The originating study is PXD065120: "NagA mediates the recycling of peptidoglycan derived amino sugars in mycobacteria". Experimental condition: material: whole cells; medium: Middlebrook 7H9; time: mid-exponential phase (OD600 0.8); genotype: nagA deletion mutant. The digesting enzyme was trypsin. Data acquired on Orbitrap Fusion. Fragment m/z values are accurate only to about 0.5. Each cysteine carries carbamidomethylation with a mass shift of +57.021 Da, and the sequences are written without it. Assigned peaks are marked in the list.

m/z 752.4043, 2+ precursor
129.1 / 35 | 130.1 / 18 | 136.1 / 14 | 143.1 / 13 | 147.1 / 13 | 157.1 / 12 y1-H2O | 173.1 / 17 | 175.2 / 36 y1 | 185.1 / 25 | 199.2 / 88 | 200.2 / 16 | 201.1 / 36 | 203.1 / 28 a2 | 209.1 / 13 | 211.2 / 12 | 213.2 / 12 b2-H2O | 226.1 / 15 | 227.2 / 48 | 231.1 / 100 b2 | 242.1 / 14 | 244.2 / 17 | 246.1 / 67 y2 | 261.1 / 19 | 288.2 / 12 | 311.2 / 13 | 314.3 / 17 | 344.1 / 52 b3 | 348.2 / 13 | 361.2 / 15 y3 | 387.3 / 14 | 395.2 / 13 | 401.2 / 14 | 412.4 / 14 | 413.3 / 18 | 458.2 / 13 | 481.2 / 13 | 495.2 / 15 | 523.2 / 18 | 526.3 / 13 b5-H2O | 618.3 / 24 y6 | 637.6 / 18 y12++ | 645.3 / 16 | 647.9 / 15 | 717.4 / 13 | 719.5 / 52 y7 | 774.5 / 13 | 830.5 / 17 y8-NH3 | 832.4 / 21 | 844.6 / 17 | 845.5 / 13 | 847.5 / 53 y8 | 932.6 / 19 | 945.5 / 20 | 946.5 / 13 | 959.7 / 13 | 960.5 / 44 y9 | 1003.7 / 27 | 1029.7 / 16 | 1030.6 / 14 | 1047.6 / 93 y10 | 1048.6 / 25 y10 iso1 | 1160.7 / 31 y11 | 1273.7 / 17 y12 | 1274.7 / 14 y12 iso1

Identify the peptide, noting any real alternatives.
#1 TELLSLQTGSIDAR (almost certain, 99%)

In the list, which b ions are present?
b2 and b3.

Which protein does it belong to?
Intracellular protease, PfpI family protein (MSMEG_0536, A0QPV9), residues 37 to 50.